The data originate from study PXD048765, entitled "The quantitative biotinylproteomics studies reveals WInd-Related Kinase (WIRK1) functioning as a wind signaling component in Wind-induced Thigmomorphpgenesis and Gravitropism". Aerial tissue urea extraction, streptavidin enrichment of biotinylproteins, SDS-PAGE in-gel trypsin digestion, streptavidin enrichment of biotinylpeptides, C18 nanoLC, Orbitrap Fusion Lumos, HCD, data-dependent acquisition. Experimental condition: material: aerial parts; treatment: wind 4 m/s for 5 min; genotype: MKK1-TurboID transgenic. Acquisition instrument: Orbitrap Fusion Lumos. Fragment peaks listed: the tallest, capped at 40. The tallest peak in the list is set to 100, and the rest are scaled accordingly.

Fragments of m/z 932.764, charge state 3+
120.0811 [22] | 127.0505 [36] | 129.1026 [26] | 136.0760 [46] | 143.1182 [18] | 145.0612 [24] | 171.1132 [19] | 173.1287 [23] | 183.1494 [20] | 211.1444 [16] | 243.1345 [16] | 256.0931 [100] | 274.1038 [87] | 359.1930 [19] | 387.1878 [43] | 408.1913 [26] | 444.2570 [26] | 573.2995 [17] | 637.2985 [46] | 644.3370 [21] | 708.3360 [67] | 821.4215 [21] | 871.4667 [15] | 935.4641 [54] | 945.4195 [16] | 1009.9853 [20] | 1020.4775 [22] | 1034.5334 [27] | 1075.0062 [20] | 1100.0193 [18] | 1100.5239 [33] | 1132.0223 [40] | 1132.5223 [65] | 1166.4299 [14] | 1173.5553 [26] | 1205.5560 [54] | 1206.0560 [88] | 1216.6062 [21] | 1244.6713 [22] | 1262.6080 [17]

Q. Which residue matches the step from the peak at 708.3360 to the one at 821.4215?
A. The spacing of 113.0855 matches leucine or isoleucine (L/I), whose residue mass is 113.0841.

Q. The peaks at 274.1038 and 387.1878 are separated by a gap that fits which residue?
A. They sit 113.0840 apart, and that matches leucine or isoleucine (L/I) (residue mass 113.0841).

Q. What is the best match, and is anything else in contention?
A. GSELFDESNSDHFSPIVNLATQNM[Oxidation]K, probability 0.99

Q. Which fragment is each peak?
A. 408.1913 [y3]; 637.2985 [y5]; 708.3360 [y6]; 821.4215 [y7]; 935.4641 [y8]; 1034.5334 [y9]; 1244.6713 [y11]; 1009.9853 [y18 2+]; 1132.0223 [y20 2+]; 1205.5560 [y21 2+]; 145.0612 [b2]; 274.1038 [b3]; 387.1878 [b4]; 129.1026 [y1-H2O]; 573.2995 [y5-CH4SO]; 644.3370 [y6-CH4SO]; 871.4667 [y8-CH4SO]; 1100.0193 [y20-CH4SO 2+]; 1173.5553 [y21-CH4SO 2+]; 127.0505 [b2-H2O]; 256.0931 [b3-H2O]; 359.1930 [a4]; 183.1494 [internal PI-CO]; 211.1444 [internal PI]; 243.1345 [internal EL]; 120.0811 [imm. F]; 1100.5239 [y20-CH4SO 2+ isotope]; 1132.5223 [y20 2+ isotope]; 1206.0560 [y21 2+ isotope]

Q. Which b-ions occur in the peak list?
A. b2, b3 and b4.

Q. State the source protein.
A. Protein SOSEKI 3 (SOK3, Q8GYT8), residues 118 to 142.

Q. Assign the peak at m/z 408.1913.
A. The ion y3 gives the peak at m/z 408.1913; it corresponds to the last 3 residues (NMK), charge 1+.